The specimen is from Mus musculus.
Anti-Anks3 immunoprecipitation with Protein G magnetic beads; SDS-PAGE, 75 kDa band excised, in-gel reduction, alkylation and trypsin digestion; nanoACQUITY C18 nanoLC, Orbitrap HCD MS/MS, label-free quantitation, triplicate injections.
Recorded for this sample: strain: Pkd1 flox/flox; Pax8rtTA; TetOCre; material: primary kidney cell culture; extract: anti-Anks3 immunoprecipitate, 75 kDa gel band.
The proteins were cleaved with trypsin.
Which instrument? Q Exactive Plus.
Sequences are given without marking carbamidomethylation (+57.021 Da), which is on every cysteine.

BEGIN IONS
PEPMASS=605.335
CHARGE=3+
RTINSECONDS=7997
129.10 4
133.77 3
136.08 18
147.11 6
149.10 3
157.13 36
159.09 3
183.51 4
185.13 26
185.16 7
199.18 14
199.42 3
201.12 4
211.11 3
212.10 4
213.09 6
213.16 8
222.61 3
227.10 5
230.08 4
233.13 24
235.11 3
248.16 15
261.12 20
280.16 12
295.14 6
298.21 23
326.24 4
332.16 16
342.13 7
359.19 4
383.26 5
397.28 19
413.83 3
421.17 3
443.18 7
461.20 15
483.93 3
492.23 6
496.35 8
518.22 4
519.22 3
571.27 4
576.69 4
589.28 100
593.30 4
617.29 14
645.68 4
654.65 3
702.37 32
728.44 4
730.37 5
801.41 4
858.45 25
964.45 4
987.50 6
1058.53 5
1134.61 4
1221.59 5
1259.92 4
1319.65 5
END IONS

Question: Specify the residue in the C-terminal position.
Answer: It is lysine (K).

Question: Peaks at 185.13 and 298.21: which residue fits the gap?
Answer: gap=113.08; residue=leucine or isoleucine (L/I); residue mass=113.08

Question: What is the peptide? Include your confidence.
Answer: ALIVVPYAEGVIPDETK
Estimated confidence: 99%

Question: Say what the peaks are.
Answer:
* 589.28 = y_5
* 157.13 = a_2
* 702.37 = y_6
* 185.13 = b_2
* 858.45 = y_8
* 233.13 = internal PY-28
* 298.21 = b_3
* 261.12 = internal PY
* 397.28 = b_4
* 136.08 = imm Y
* 332.16 = internal PYA
* 248.16 = y_2
* 461.20 = internal PYAE
* 617.29 = internal PYAEGV
* 213.16 = internal IV
* 496.35 = b_5
* 185.16 = internal IV-28
* 342.13 = internal PDE
* 295.14 = y_5^2
* 492.23 = y_4
* 213.09 = internal PD
* 987.50 = y_9
* 147.11 = y_1
* 1058.53 = y_10
* 1221.59 = y_11
* 359.19 = y_3-18
* 326.24 = internal LIV
* 518.22 = internal PYAEG
* 571.27 = y_5-18
* 129.10 = y_1-18

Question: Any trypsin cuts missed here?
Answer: None were missed.

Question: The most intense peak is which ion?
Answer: Peak m/z 589.28 -> y_5: the last 5 residues (PDETK), charge 1+.